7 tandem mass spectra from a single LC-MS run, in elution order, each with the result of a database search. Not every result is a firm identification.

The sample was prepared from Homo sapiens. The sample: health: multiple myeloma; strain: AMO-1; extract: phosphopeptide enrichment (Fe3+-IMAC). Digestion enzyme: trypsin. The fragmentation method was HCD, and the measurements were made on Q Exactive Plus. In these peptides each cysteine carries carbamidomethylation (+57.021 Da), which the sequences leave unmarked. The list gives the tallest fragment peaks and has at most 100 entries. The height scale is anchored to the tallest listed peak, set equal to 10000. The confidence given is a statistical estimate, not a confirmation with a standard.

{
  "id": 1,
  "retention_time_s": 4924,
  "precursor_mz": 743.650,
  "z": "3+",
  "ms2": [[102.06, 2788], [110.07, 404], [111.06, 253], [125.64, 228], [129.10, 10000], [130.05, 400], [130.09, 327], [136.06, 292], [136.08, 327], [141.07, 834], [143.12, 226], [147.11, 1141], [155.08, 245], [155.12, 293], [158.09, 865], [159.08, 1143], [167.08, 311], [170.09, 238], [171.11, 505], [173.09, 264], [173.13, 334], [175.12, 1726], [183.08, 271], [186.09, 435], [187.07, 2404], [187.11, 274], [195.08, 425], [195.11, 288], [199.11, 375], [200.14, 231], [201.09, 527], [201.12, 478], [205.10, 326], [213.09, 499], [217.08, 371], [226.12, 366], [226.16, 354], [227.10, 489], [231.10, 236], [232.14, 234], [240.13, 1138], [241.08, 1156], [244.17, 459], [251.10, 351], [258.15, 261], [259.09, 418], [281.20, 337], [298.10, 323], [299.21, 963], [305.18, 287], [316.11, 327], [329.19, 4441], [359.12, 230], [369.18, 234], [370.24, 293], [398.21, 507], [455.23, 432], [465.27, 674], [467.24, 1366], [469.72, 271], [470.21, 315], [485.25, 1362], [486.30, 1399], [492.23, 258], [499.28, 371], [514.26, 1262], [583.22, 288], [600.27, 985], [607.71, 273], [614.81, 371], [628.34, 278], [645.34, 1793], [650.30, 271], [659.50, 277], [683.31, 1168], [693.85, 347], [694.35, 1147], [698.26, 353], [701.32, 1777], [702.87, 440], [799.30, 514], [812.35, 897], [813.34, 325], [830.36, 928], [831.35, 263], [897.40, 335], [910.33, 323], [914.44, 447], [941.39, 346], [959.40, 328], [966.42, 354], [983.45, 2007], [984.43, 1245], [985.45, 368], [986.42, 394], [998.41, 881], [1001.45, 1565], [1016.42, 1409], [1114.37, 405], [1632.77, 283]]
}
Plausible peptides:
#1 KAVAEEDNGSIGEETDSS(ph)PGR selected as M+1: very likely, 95%
Peak identities: 102.06 -> imm. E, 158.09 -> y1-NH3+, 175.12 -> y1+, 200.14 -> b2+, 232.14 -> y2+, 240.13 -> internal GSI-H2O, 258.15 -> internal GSI, 281.20 -> b3-H2O+, 298.10 -> internal GEE-H2O, 299.21 -> b3+, 316.11 -> internal GEE, 329.19 -> y3+, 359.12 -> internal EDN, 370.24 -> b4+, 398.21 -> y4-H3PO4+, 485.25 -> y5-H3PO4+, 492.23 -> b10-H2O++, 499.28 -> b5+, 583.22 -> y5+, 600.27 -> y6-H3PO4+, 698.26 -> y6+, 701.32 -> y7-H3PO4+, 799.30 -> y7+, 830.36 -> y8-H3PO4+, 897.40 -> b9-NH3+, 910.33 -> y8-H2O+, 914.44 -> b9+, 959.40 -> y9-H3PO4+, 983.45 -> b10-H2O+, 984.43 -> b10-NH3+, 1001.45 -> b10+, 1016.42 -> y10-H3PO4+

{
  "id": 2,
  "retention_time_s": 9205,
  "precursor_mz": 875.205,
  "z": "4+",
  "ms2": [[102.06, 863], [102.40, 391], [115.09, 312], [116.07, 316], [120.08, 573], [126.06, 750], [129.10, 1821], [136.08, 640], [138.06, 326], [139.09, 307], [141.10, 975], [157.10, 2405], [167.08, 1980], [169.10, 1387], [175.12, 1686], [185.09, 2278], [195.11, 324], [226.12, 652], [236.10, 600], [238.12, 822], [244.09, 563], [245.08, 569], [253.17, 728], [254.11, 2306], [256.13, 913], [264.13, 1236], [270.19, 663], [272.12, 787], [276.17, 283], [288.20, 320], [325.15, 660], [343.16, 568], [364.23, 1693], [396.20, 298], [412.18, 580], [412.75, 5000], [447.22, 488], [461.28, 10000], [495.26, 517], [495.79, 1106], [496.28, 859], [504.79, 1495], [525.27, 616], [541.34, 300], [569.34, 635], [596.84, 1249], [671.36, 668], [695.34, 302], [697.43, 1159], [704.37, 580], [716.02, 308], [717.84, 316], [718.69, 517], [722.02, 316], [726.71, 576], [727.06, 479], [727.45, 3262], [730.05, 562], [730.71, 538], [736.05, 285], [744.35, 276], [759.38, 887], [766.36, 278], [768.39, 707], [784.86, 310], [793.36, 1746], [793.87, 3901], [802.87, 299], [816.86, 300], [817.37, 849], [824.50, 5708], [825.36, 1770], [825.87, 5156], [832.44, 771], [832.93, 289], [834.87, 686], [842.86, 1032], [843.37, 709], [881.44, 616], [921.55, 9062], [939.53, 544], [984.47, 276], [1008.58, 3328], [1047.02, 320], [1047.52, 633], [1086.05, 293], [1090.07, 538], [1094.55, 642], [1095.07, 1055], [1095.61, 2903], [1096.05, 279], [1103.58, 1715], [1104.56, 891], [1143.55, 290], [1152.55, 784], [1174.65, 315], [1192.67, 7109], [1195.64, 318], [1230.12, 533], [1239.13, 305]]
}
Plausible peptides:
#1 LREGLKNQS(ph)PTEAEKPASSSLPSSPPPQLLTR selected as M+2: very likely, 90%
#2 LREGLKNQSPT(ph)EAEKPASSSLPSSPPPQLLTR selected as M+2: long shot, 5%
Too few site-determining ions to place the modification firmly.
Peak identities for the first candidate: 102.06 -> imm. E, 141.10 -> internal PA-CO, 157.10 -> internal PS-CO, 167.08 -> internal PS-H2O, 169.10 -> internal PA, 175.12 -> y1+, 185.09 -> internal PS, 195.11 -> internal PP, 226.12 -> internal PQ, 238.12 -> internal PAS-H2O, 253.17 -> b2-NH3+, 254.11 -> internal PSS-H2O, 256.13 -> internal PAS, 270.19 -> b2+, 272.12 -> internal PSS, 276.17 -> y2+, 343.16 -> internal PASS, 364.23 -> y6++, 412.75 -> y7++, 461.28 -> y8++, 495.79 -> y9-H2O++, 496.28 -> y9-NH3++, 504.79 -> y9++, 541.34 -> a5+, 569.34 -> b5+, 596.84 -> y11++, 697.43 -> b6+, 727.45 -> y6+, 744.35 -> b13-NH3++, 768.39 -> b14-H3PO4++, 817.37 -> b14++, 824.50 -> y7+, 832.44 -> b15-H3PO4++, 881.44 -> b15++, 921.55 -> y8+, 939.53 -> b8+, 1008.58 -> y9+, 1047.02 -> b20-H3PO4++, 1047.52 -> b20-H3PO4++ iso1, 1095.61 -> y10+, 1103.58 -> b21-H3PO4++, 1143.55 -> b21-H2O++, 1152.55 -> b21++, 1174.65 -> y11-H2O+, 1192.67 -> y11+, 1195.64 -> y23++, 1230.12 -> y24-H3PO4++, 1239.13 -> b24-H3PO4++

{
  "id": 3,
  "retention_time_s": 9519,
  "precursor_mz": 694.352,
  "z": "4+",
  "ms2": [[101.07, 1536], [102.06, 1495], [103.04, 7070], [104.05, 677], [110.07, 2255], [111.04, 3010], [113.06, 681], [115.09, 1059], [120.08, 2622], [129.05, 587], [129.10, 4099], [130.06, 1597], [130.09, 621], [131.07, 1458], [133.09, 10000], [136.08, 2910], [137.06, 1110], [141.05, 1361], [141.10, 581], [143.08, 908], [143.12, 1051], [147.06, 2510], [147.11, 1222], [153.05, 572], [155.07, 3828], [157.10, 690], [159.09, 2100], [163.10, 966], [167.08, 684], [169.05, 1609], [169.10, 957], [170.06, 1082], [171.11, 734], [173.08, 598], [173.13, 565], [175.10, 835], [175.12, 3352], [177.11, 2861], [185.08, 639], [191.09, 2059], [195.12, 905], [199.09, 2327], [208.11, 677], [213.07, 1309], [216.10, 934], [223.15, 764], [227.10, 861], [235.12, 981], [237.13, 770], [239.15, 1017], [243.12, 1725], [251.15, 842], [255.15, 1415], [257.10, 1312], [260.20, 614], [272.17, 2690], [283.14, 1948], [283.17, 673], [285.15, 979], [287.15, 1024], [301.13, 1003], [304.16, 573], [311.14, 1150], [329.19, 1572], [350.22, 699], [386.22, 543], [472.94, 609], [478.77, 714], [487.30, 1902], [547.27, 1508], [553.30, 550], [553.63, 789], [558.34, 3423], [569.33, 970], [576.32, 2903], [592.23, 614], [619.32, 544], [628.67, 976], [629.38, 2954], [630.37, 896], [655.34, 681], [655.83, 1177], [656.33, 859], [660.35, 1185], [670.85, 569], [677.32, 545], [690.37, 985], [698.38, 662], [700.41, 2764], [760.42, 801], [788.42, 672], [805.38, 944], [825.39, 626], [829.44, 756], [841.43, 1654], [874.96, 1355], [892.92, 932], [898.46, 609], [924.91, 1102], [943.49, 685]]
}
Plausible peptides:
#1 FYVHIKPAPARAPACS(ph)PEAAAAQLR selected as M+2: near certain, 99%
Peak identities: 101.07 -> imm. Q, 102.06 -> imm. E, 110.07 -> imm. H, 120.08 -> imm. F, 136.08 -> imm. Y, 175.12 -> y1+, 283.14 -> a2+, 285.15 -> internal AAAA, 311.14 -> b2+, 350.22 -> internal VHI, 386.22 -> b6-NH3++, 478.77 -> b8++, 487.30 -> y4+, 547.27 -> b4+, 558.34 -> y5+, 629.38 -> y6+, 660.35 -> b5+, 700.41 -> y7+, 760.42 -> b14++, 829.44 -> y8+, 874.96 -> b16-H3PO4++

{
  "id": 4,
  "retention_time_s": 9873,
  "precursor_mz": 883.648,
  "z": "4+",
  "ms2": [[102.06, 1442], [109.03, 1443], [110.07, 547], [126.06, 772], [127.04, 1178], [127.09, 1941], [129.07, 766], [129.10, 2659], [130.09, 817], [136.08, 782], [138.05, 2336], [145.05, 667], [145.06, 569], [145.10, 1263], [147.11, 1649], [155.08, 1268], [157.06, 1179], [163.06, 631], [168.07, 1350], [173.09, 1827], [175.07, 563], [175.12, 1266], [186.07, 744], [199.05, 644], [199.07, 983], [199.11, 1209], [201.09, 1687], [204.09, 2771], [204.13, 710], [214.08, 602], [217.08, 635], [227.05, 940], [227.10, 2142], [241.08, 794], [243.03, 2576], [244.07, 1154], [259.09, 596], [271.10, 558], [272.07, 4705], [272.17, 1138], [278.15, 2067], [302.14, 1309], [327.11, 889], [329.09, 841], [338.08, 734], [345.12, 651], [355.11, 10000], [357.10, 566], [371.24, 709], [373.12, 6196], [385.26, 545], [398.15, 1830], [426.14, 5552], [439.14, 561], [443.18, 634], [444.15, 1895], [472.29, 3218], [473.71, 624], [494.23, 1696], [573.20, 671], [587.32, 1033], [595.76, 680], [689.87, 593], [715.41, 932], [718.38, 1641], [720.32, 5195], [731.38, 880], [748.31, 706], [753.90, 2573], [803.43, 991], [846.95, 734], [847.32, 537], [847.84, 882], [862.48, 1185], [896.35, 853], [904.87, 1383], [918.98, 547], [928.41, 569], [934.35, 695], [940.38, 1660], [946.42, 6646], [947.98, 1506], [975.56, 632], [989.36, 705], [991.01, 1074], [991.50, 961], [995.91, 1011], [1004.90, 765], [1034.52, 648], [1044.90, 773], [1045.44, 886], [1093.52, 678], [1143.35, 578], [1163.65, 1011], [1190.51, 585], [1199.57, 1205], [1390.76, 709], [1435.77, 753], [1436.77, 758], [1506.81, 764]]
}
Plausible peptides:
#1 LTRYS(ph)QGDDDGSSSSGGSSVAGSQSTLFKDSPLR selected as M+2: very likely, 90%
#2 LT(ph)RYSQGDDDGSSSSGGSSVAGSQSTLFKDSPLR selected as M+2: long shot, 10%
Too few site-determining ions to place the modification firmly.
Peak identities for the first candidate: 136.08 -> imm. Y, 175.12 -> y1+, 371.24 -> b3+, 385.26 -> y3+, 472.29 -> y4+, 587.32 -> y5+, 595.76 -> b11-H3PO4++, 689.87 -> y12++, 715.41 -> y6+, 718.38 -> y13++, 731.38 -> b6-H3PO4+, 753.90 -> y14++, 803.43 -> y15++, 846.95 -> y16++, 847.32 -> b16++, 862.48 -> y7+, 918.98 -> y18++, 975.56 -> y8+, 991.01 -> y20++, 1034.52 -> y21++, 1163.65 -> y10+, 1190.51 -> b11-H3PO4+, 1435.77 -> y13+, 1436.77 -> y13+ iso1, 1506.81 -> y14+

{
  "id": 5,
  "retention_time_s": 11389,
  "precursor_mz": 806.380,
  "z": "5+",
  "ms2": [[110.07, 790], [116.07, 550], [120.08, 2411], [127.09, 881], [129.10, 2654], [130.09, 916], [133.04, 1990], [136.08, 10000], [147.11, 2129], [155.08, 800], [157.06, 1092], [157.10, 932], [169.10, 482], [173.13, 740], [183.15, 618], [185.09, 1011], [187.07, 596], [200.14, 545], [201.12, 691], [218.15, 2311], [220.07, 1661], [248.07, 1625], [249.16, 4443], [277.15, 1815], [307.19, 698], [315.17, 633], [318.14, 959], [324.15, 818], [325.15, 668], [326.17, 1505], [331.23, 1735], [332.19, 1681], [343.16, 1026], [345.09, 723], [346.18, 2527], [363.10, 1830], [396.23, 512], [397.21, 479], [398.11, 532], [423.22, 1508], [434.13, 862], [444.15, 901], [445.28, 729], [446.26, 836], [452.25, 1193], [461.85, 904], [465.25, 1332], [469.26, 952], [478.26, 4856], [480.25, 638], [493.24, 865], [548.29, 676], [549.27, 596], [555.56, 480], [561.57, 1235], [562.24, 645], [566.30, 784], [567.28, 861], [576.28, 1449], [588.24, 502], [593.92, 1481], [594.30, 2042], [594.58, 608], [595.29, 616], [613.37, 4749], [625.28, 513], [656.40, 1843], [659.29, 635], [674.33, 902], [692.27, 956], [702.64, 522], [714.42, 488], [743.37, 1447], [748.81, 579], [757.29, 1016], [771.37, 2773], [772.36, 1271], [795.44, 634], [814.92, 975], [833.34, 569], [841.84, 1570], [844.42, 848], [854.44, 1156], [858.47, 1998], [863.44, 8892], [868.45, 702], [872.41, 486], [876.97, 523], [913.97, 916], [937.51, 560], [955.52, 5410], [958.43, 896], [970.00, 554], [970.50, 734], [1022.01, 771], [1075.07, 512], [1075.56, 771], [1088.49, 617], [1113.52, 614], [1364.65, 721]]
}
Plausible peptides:
#1 CSDAAGYPHATHDLEGPPLDAYSIQGQHTIS(ph)PLDLAK selected as M+2: likely, 70%
#2 CSDAAGYPHATHDLEGPPLDAYSIQGQHT(ph)ISPLDLAK selected as M+2: long shot, 15%
#3 CSDAAGYPHATHDLEGPPLDAYS(ph)IQGQHTISPLDLAK selected as M+2: long shot, 5%
Too few site-determining ions to place the modification firmly.
Peak identities for the first candidate: 110.07 -> imm. H, 129.10 -> y1-H2O+, 130.09 -> y1-NH3+, 133.04 -> a1+, 136.08 -> imm. Y, 147.11 -> y1+, 200.14 -> y2-H2O+, 201.12 -> y2-NH3+, 218.15 -> y2+, 220.07 -> a2+, 248.07 -> b2+, 318.14 -> internal GYP, 326.17 -> internal PLD, 331.23 -> y3+, 345.09 -> b3-H2O+, 363.10 -> b3+, 397.21 -> internal LEGP, 423.22 -> internal PPLD, 434.13 -> b4+, 446.26 -> y4+, 461.85 -> b13+++, 561.57 -> b16+++, 593.92 -> b17+++, 656.40 -> y6+, 659.29 -> internal PHATHD, 692.27 -> b13++, 748.81 -> b14++, 795.44 -> y15-H3PO4++, 841.84 -> b16++, 844.42 -> y15++, 876.97 -> y16-H3PO4++, 970.00 -> y18-H3PO4++, 970.50 -> y18-H3PO4++ iso1, 1075.07 -> y20-H3PO4++

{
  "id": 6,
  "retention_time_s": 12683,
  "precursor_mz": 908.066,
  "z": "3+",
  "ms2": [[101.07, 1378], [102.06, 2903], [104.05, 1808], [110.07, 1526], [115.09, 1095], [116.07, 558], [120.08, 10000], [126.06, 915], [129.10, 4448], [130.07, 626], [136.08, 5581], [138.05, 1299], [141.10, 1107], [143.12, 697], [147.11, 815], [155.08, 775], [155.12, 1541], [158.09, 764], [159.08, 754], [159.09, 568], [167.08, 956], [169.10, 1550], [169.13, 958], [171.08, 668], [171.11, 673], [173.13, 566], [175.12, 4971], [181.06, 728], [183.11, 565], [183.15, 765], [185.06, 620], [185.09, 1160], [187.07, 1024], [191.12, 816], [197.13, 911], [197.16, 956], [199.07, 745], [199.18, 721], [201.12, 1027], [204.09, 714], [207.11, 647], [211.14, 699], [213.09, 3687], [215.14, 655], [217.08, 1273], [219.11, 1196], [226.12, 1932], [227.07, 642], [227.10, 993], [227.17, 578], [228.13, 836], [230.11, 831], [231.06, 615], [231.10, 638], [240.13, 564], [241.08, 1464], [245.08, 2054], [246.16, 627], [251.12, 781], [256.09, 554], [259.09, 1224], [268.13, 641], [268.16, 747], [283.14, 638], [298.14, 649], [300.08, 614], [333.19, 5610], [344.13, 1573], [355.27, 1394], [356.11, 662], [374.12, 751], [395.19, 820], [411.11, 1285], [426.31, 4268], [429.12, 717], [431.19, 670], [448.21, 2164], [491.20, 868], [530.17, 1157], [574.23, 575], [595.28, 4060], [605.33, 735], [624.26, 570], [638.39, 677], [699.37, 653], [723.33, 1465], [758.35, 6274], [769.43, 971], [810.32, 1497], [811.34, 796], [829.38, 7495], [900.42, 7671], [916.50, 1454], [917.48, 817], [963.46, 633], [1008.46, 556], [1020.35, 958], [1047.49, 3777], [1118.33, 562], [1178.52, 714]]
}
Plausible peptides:
#1 KLLAPDMFT(ph)ESDDMFAAYFDSAR selected as M+1: toss-up, 50%
#2 KLLAPDMFTES(ph)DDMFAAYFDSAR selected as M+1: toss-up, 45%
Too few site-determining ions to place the modification firmly.
Peak identities for the first candidate: 102.06 -> imm. E, 104.05 -> imm. M, 120.08 -> imm. F, 136.08 -> imm. Y, 141.10 -> internal AP-CO, 158.09 -> y1-NH3+, 159.08 -> internal SA, 169.10 -> internal AP, 169.13 -> b3-H2O++, 175.12 -> y1+, 185.09 -> internal PD-CO, 191.12 -> internal FA-CO, 199.07 -> internal ES-H2O, 199.18 -> internal LL-CO, 213.09 -> internal PD, 217.08 -> internal ES, 219.11 -> internal FA, 227.17 -> internal LL, 231.06 -> internal DD, 246.16 -> y2+, 333.19 -> y3+, 344.13 -> internal PDM, 355.27 -> b3+, 426.31 -> b4+, 431.19 -> y4-NH3+, 448.21 -> y4+, 491.20 -> internal PDMF, 595.28 -> y5+, 638.39 -> b6+, 723.33 -> b13-H3PO4++, 758.35 -> y6+, 829.38 -> y7+, 900.42 -> y8+, 916.50 -> b8+, 1047.49 -> y9+, 1178.52 -> y10+

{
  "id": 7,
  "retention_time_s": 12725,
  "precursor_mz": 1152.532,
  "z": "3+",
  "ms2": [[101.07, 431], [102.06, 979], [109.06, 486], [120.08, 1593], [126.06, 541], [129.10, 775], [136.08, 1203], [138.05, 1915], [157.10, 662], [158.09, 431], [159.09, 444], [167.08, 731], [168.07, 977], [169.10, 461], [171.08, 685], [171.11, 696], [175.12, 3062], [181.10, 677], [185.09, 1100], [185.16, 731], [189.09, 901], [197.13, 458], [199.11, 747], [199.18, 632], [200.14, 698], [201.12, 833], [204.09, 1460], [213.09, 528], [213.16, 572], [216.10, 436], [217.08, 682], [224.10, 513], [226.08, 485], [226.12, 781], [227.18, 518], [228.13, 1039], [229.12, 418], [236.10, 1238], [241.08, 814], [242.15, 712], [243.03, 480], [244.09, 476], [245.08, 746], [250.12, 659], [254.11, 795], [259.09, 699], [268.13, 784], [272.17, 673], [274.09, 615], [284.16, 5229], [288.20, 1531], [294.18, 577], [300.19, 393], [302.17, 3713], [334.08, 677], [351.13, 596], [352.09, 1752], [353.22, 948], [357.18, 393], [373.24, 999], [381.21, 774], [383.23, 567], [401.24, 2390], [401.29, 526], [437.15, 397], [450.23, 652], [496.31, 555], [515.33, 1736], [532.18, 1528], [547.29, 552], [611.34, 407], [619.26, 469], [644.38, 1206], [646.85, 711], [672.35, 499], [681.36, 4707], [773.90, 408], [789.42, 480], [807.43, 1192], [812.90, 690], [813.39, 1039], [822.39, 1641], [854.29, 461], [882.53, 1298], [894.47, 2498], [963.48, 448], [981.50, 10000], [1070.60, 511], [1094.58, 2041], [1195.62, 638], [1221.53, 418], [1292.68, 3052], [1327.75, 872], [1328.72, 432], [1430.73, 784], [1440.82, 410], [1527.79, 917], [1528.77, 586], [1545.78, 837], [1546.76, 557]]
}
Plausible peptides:
#1 TSLVLNSDTCFENLTDPSS(ph)PTISSYENLLR selected as M+2: likely, 80%
#2 TSLVLNSDTCFENLTDPS(ph)SPTISSYENLLR selected as M+2: long shot, 10%
Too few site-determining ions to place the modification firmly.
Peak identities for the first candidate: 102.06 -> imm. E, 120.08 -> imm. F, 136.08 -> imm. Y, 157.10 -> internal PS-CO, 158.09 -> y1-NH3+, 167.08 -> internal PS-H2O, 171.08 -> b2-H2O+, 171.11 -> internal PT-CO, 175.12 -> y1+, 181.10 -> internal PT-H2O, 185.09 -> internal PS, 185.16 -> internal LV-CO, 189.09 -> b2+, 199.11 -> internal PT, 199.18 -> internal LL-CO, 200.14 -> internal LN-CO, 201.12 -> internal SL, 213.09 -> internal DP, 213.16 -> internal LV, 216.10 -> internal EN-CO, 217.08 -> internal DT, 226.08 -> internal EN-H2O, 227.18 -> internal LL, 228.13 -> internal LN, 244.09 -> internal EN, 284.16 -> b3-H2O+, 288.20 -> y2+, 300.19 -> internal SLV, 302.17 -> b3+, 334.08 -> internal PSS(ph)-H2O, 352.09 -> internal PSS(ph), 357.18 -> internal ENL, 373.24 -> a4+, 383.23 -> b4-H2O+, 401.24 -> b4+, 401.29 -> y3+, 437.15 -> internal CFE, 496.31 -> b5-H2O+, 515.33 -> y4+, 611.34 -> b6-NH3+, 644.38 -> y5+, 646.85 -> y11++, 681.36 -> y12-H3PO4++, 789.42 -> y6-H2O+, 807.43 -> y6+, 813.39 -> b8-NH3+, 822.39 -> y14++, 894.47 -> y7+, 981.50 -> y8+, 1094.58 -> y9+, 1292.68 -> y11+, 1545.78 -> y14-H3PO4+